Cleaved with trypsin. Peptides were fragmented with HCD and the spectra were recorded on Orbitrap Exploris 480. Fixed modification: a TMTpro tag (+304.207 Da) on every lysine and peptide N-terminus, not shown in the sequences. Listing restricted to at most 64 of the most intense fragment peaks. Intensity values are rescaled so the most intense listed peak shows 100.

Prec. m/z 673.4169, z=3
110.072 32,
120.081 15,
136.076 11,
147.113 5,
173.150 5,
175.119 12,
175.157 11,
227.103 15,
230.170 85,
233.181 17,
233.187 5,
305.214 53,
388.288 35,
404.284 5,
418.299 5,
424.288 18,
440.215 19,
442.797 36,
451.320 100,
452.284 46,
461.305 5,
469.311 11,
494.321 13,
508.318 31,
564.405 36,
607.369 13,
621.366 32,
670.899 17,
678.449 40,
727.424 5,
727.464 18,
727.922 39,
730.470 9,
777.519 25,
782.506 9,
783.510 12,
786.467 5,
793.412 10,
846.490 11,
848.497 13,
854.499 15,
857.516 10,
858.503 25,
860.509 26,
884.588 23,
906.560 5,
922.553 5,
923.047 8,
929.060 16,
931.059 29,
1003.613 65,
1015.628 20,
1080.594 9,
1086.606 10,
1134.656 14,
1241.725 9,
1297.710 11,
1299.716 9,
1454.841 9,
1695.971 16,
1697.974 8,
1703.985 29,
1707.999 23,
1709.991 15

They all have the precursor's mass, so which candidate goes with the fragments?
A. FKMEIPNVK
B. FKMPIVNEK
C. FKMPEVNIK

Choose C, FKMPEVNIK. Matched ions (b and y): 8 for A, 9 for B and 17 for C.

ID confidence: confident, 99%
Fragment matches: {"120.081": "imm F", "227.103": "PE internal", "305.214": "intact tag", "424.288": "a1", "440.215": "PEVN internal", "442.797": "b2^2", "451.320": "y1", "452.284": "b1", "508.318": "b3^2", "564.405": "y2", "621.366": "b5^2", "670.899": "b6^2", "678.449": "y3", "727.922": "b7^2", "777.519": "y4", "884.588": "b2", "906.560": "y5", "1003.613": "y6", "1015.628": "b3", "1134.656": "y7", "1241.725": "b5", "1454.841": "b7"}